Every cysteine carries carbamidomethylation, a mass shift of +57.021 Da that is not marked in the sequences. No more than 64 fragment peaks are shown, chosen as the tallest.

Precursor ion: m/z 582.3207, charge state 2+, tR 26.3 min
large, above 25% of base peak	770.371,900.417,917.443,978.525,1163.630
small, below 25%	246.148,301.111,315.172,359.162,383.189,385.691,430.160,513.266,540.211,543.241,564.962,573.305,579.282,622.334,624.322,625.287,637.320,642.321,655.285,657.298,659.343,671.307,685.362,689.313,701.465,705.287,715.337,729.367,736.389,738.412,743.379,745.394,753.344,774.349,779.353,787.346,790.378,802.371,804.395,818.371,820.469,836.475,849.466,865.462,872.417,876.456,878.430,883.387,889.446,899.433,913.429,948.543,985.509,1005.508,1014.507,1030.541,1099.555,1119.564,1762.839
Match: GKELVDFLDK
Conf.: very likely, 90%
Alternatives: -
Modified residues: none
Chemical formula: C53H86N12O17
Precursor error: +3.0 ppm
Cleavages seen: 4 of 9
Residues the ladder does not order: G1-K2, D6-K10
Fragment matches:
315.17 → b3
573.31 → precursor-H2O++
637.32 → y5
736.39 → y6
849.47 → y7
978.53 → y8
1163.63 → precursor

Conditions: Species of origin: Phytophthora nicotianae. Sample details: material: zoospore flagella membrane fraction; time: zoospore stage; medium: V8 liquid medium, then 2% water agar for 7 days, zoospores released in water; extract: membrane-enriched (Mem-PER), SDS-PAGE gel band in-gel tryptic digest. The enzyme used for digestion was trypsin. Source instrument: timsTOF Pro.